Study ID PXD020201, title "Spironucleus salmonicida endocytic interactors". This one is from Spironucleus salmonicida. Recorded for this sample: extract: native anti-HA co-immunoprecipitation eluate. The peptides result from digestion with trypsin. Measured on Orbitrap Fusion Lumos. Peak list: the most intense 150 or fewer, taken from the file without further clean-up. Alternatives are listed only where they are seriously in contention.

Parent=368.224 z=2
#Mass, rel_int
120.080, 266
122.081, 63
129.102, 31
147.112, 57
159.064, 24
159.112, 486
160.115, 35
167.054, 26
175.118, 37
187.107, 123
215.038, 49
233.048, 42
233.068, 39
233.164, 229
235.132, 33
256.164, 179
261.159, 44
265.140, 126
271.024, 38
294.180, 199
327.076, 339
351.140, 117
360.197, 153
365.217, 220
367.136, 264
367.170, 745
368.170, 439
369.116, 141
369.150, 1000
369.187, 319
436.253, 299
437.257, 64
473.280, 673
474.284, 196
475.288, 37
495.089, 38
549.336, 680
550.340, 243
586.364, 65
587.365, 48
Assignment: SVIAAFK (confidence 99%)
PTMs: none
Elemental formula: C35H58N8O9
Matched intensity: 35%
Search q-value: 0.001
Fragment annotation: 147.11 [y(1)], 294.18 [y(2)], 365.22 [y(3)], 436.25 [y(4)], 549.34 [y(5)], 187.11 [b(2)], 129.10 [y(1)-H2O], 159.11 [a(2)], 256.16 [int IAA], 120.08 [immonium F], 160.12 [a(2)+i], 437.26 [y(4)+i], 550.34 [y(5)+i]